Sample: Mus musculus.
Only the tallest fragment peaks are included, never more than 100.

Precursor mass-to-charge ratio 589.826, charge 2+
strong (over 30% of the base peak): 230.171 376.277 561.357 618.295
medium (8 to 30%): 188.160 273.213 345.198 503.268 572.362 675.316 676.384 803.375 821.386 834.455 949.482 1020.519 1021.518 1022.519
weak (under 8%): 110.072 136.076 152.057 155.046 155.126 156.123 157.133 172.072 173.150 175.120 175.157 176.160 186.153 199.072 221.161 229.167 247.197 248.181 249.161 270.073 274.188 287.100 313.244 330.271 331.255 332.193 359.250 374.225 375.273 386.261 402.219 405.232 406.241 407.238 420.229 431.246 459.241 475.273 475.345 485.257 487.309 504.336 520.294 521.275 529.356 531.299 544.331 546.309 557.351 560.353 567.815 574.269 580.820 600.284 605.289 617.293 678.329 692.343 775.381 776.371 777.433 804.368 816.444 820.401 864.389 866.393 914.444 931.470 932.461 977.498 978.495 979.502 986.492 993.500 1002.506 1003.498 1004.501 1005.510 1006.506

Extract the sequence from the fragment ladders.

The precursor ion (m/z 589.826, charge 2+) has a neutral mass of 1177.637 Da.

Take water plus a proton (19.018) as the start and read the y series from the C-terminus:
y1 376.277: +357.259 = K(+229.16)
y2 504.336: +128.059 = Q
y3 561.357: +57.021 = G
y4 676.384: +115.027 = D
y5 777.433: +101.049 = T
y6 834.455: +57.022 = G
From the last y ion up to MH+: 344.19 = a gap consistent with D, after taking off the terminal +229.16

In the b series, reading runs from the N-terminus and begins at a proton (1.007):
b1 345.198: +344.191 = a gap consistent with D, after taking off the terminal +229.16
b2 402.219: +57.021 = G
b3 503.268: +101.049 = T
b4 618.295: +115.027 = D
b5 675.316: +57.021 = G
b6 803.375: +128.059 = Q
MH+ - H2O - last b ion: 357.26 = K(+229.16)

What the steps support is [344.191 Da]GTDGQK[TMT6plex]; they leave the rest open.

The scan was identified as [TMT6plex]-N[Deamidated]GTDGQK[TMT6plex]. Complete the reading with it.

344.191: [TMT6plex]-N[Deamidated], 344.190 by calculation
Total: 1177.634 Da calculated, 1177.637 Da from the precursor.

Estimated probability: 99%
Assignments:
mz,ion
230.171,intact tag
345.198,b(1)
359.250,y(1)-NH3
374.225,a(2)
376.277,y(1)
402.219,b(2)
475.273,a(3)
485.257,b(3)-H2O
487.309,y(2)-NH3
503.268,b(3)
504.336,y(2)
544.331,y(3)-NH3
561.357,y(3)
580.820,parent-H2O^2
600.284,b(4)-H2O
618.295,b(4)
675.316,b(5)
676.384,y(4)
775.381,a(6)
776.371,a(6) iso1
777.433,y(5)
803.375,b(6)
804.368,b(6) iso1
816.444,y(6)-H2O
834.455,y(6)